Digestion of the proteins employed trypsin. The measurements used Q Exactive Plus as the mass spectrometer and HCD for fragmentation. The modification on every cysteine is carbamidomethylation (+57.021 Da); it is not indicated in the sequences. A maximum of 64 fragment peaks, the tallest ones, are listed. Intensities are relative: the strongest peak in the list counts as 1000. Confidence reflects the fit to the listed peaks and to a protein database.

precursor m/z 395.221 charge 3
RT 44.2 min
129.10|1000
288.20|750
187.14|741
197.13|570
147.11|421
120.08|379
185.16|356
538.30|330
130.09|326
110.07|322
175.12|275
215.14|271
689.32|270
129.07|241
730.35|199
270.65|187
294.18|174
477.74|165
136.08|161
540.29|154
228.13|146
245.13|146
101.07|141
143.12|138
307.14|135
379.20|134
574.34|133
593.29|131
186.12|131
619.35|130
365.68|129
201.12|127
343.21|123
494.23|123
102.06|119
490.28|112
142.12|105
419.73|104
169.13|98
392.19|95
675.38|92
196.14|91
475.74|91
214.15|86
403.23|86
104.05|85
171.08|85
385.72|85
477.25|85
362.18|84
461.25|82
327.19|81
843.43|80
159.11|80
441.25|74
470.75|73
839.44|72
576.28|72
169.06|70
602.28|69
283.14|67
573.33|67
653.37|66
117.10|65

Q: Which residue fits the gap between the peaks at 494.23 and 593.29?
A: The residue matching the gap of 99.06 is valine (V), residue mass 99.07.

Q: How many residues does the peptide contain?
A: 10 residues long.

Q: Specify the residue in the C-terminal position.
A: The residue is lysine (K).

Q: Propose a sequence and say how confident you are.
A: LVQIHVDTMK (99%)

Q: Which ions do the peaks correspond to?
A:
- 147.11: y1
- 379.20: y3
- 494.23: y4
- 593.29: y5
- 730.35: y6
- 365.68: y6^2
- 843.43: y7
- 403.23: b7^2
- 129.10: y1-H2O
- 130.09: y1-NH3
- 477.25: y8-H2O^2
- 477.74: y8-NH3^2
- 574.34: b5-NH3
- 185.16: a2
- 101.07: imm Q
- 104.05: imm M
- 110.07: imm H